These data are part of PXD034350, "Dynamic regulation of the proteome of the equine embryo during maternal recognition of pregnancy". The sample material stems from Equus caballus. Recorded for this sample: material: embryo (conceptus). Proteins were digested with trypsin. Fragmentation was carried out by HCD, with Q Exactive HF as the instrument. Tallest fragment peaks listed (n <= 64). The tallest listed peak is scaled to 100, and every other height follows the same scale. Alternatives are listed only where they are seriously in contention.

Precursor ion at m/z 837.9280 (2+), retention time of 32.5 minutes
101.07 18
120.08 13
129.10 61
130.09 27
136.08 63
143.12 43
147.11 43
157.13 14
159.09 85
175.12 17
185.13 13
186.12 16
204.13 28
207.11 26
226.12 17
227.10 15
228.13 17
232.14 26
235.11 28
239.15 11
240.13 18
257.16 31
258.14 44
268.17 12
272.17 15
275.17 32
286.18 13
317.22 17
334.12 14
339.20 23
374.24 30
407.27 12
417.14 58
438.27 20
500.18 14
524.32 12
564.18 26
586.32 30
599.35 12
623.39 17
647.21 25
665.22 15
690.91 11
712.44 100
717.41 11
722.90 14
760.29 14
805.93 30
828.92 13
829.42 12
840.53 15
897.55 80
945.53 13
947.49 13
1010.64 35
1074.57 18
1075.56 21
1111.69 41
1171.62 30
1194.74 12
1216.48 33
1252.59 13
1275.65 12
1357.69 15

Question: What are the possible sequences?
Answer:
  DDWM[+15.9949]TLGKPQIVQK (very strong, 99%)

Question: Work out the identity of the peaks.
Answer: 101.07 [imm. Q], 129.10 [y1-H2O], 130.09 [y1-NH3], 147.11 [y1], 159.09 [imm. W], 186.12 [int GK], 226.12 [int PQ], 228.13 [int VQ], 257.16 [y2-H2O], 258.14 [y2-NH3], 275.17 [y2], 334.12 [int WM[+15.9949]], 339.20 [int PQI], 374.24 [y3], 417.14 [b3], 438.27 [int PQIV], 500.18 [b4-CH4SO], 564.18 [b4], 647.21 [b5-H2O], 665.22 [b5], 690.91 [y12-CH4SO 2+], 712.44 [y6], 722.90 [y12 2+], 760.29 [b6-H2O], 805.93 [precursor-CH4SO 2+], 828.92 [precursor-H2O 2+], 829.42 [precursor-NH3 2+], 840.53 [y7], 897.55 [y8], 1010.64 [y9], 1111.69 [y10]

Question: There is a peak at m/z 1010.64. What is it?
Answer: Peak m/z 1010.64 -> y9: the last 9 residues (LGKPQIVQK), charge 1+.

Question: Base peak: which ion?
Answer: Ion: y6. m/z: 712.44. Corresponds to the last 6 residues (PQIVQK), charge 1+.